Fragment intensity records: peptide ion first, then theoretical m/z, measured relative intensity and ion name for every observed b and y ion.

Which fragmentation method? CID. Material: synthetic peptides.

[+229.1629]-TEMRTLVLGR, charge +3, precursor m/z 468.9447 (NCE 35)
473.287=100 y8++, 460.260=66 b2, 658.425=23 y6, 444.293=21 y4, 615.858=19 b9++, 374.205=17 b4++, 587.347=16 b8++, 557.377=13 y5, 345.224=12 y3, 530.805=12 b7++
175.119=8 y1, 331.218=6 b1, 407.767=6 y7++, 591.301=5 b3, 481.271=4 b6++, 232.140=3 y2, 424.729=3 b5++, 537.808=3 y9++

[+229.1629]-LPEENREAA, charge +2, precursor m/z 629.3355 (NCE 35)
915.417=100 y8, 343.254=41 b1, 560.279=28 y5, 698.392=24 b4, 569.350=16 b3, 484.772=15 b6++, 549.293=15 b7++, 689.321=13 y6, 584.812=8 b8++, 812.435=4 b5
446.236=2 y4, 458.212=2 y8++, 818.364=2 y7

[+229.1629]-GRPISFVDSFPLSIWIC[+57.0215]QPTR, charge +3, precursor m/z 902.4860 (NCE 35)
551.316=100 b8++, 960.472=67 y7, 668.367=66 b10++, 1370.725=47 y11, 873.493=41 b14++, 774.393=37 y6, 594.832=35 b9++, 1335.726=35 b10, 773.435=31 b12++, 1160.588=31 y9
661.309=30 y5, 966.533=29 b15++, 816.951=28 b13++, 1273.672=24 y10, 716.893=23 b11++, 1023.075=22 b16++, 685.866=20 y11++, 1604.825=20 y13, 1073.556=19 y8, 887.530=18 b6
1167.119=12 b18++, 1103.090=11 b17++, 1188.657=10 b9, 759.400=9 y12++, 373.219=8 y3, 986.598=8 b7, 1266.170=7 b20++, 493.803=6 b7++, 501.278=6 y4, 1101.625=6 b8
860.430=5 y14++, 653.430=4 b4, 802.916=4 y13++, 443.293=3 b2, 740.462=3 b5, 1132.083=3 y19++, 444.269=2 b6++, 480.740=2 y7++, 580.798=2 y9++, 637.340=2 y10++
983.498=2 y16++, 1027.014=2 y17++, 1083.556=2 y18++, 1215.646=2 b19++, 1517.793=2 y12, 1545.863=2 b12, 1745.979=2 b14, 370.734=1 b5++, 540.346=1 b3, 909.964=1 y15++

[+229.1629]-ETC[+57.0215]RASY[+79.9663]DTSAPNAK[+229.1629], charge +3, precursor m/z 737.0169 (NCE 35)
658.409=100 y4, 646.763=88 b8++, 917.525=46 y7, 776.392=38 b4, 697.286=24 b9++, 329.708=12 y4++, 376.276=12 y1, 447.313=12 y2, 561.356=11 y3, 816.478=11 y6
388.700=9 b4++, 589.249=9 b7++, 729.446=9 y5, 717.329=8 y11++, 925.919=8 y14++, 638.295=7 y9++, 881.869=7 b13++, 424.218=6 b5++, 359.213=5 b1, 620.291=5 b3
467.734=4 b6++, 795.380=4 y12++, 460.260=3 b2, 681.811=3 y10++, 740.802=3 b10++, 824.847=3 b12++, 1032.552=3 y8, 1551.635=3 b11, 459.266=2 y7++, 847.429=2 b5
875.395=2 y13++, 934.461=2 b6, 1275.582=2 y9, 1362.614=2 y10, 1433.651=2 y11, 365.226=1 y5++, 1292.518=1 b8

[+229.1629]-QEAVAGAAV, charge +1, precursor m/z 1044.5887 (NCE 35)
856.473=100 b7, 927.510=92 b8, 657.377=75 b4, 728.414=65 b5, 785.435=55 b6, 558.325=51 y7, 487.287=30 y6, 358.229=8 b1

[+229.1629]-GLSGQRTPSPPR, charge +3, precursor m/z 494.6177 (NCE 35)
557.314=100 b9++, 553.309=72 y5, 654.357=72 y6, 414.748=63 b6++, 456.257=23 y4, 465.272=23 b7++, 400.276=20 b2, 369.224=19 y3, 544.329=17 b4, 672.388=17 b5
487.308=14 b3, 541.789=12 y10++, 175.119=10 y1, 277.158=7 y5++, 405.733=6 y7++, 469.762=6 y8++, 598.331=6 y11++, 605.841=5 b10++, 272.172=4 y2, 185.116=3 y3++
287.192=3 b1, 327.682=3 y6++, 513.798=3 b8++

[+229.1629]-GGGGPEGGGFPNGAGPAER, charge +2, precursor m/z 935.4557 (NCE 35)
1002.484=100 b10, 868.427=99 y9, 1186.560=95 y13, 684.351=85 b6, 855.416=36 b9, 1341.639=30 b14, 458.256=25 b4, 657.331=25 y7, 1213.580=23 b12, 1695.792=21 b18
798.394=20 b8, 741.373=19 b7, 1072.517=19 y11, 1412.655=19 y15, 529.273=18 y5, 1129.538=18 y12, 1015.496=16 y10, 1398.660=16 b15, 1270.601=12 b13, 1469.677=11 y16
344.213=10 b2, 401.235=10 b3, 472.251=10 y4, 1583.720=10 y18, 771.374=8 y8, 600.310=7 y6, 555.309=6 b5, 658.305=6 y14++, 1526.698=6 y17, 1566.750=5 b17
287.192=4 b1, 1315.603=3 y14, 1099.537=2 b11, 304.162=1 y2, 565.273=1 y12++, 792.363=1 y18++

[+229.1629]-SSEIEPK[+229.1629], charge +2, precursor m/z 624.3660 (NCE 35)
473.328=100 y2, 775.404=83 b5, 533.277=34 b3, 602.371=22 y3, 646.361=19 b4, 715.455=18 y4, 376.276=13 y1, 931.530=12 y6, 317.202=9 b1, 844.498=5 y5
404.234=4 b2, 872.456=4 b6

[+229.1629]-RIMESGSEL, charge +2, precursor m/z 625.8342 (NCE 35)
560.287=100 b8++, 495.766=18 b7++, 380.223=12 b4++, 759.438=5 b4, 990.524=5 b7, 452.250=4 b6++, 903.492=4 b6, 1119.567=4 b8, 386.271=2 b1, 423.739=2 b5++
492.230=2 y5, 499.355=2 b2, 630.396=1 b3, 846.471=1 b5

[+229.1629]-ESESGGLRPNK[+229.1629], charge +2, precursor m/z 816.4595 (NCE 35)
637.357=100 y10++, 587.371=64 y3, 529.319=39 y8++, 1057.632=37 y8, 1045.548=34 b8, 575.287=32 b3, 1273.706=24 y10, 628.825=20 b10++, 359.213=17 b1, 376.276=14 y1
776.362=14 b6, 889.446=14 b7, 970.600=14 y7, 446.245=10 b2, 1256.643=10 b10, 662.319=8 b4, 743.473=8 y4, 913.578=8 y6, 1186.674=8 y9, 523.277=7 b8++
593.841=7 y9++, 719.341=7 b5, 428.782=3 y5++, 485.803=3 y7++, 856.557=3 y5, 457.293=2 y6++, 490.319=2 y2

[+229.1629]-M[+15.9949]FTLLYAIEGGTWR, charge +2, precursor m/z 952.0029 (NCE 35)
576.289=100 y5, 1052.516=90 y9, 889.453=70 y8, 1165.600=60 y10, 818.416=44 y7, 1526.800=43 y13, 851.490=42 b5, 1278.684=38 y11, 705.331=36 y6, 1379.732=31 y12
1198.674=30 b8, 1327.717=29 b9, 1085.590=28 b7, 1014.553=27 b6, 738.406=26 b4, 377.206=18 b1, 625.322=16 b3, 524.274=9 b2, 763.904=8 y13++, 519.267=6 y4
361.198=5 y2, 445.230=5 y8++, 1441.760=5 b11, 690.370=4 y12++, 1542.807=4 b12, 1728.887=4 b13, 462.246=3 y3, 583.304=3 y10++, 1384.738=3 b10, 639.846=2 y11++

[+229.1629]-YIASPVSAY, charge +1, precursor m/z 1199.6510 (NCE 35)
664.387=100 b4, 1018.577=65 b8, 860.508=57 b6, 947.540=56 b7, 577.355=52 b3, 506.318=39 b2, 393.234=21 b1, 536.271=5 y5, 761.440=3 b5, 623.304=2 y6
807.425=2 y8